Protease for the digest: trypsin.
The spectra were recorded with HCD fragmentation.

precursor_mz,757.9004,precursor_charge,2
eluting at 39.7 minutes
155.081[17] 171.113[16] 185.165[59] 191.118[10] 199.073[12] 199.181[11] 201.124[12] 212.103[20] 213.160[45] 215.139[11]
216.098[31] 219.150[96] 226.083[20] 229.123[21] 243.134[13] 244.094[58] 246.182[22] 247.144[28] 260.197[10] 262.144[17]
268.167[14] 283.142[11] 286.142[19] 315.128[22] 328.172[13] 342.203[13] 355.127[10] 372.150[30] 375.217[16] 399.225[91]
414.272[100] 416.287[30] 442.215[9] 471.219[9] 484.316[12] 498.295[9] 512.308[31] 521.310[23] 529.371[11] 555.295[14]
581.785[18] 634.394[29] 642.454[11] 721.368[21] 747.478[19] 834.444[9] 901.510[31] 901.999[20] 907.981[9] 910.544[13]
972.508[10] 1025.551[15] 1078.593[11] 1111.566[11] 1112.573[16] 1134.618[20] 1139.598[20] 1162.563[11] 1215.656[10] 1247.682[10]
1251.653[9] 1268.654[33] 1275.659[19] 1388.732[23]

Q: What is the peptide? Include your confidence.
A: FVENDYIINFIK
Conf.: 99%

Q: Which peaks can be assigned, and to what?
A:
a2 219.150
b2 247.144
y2 260.197
y4 521.310
y5 634.394
y6 747.478
y7 910.544
y10 1268.654
Probably co-isolated: NEAGVPMVNLLHNENIIPGIK (3+), giving b2 244.094, b3 315.128, b4 372.150, y4 414.272, b5 471.219, b12 1275.659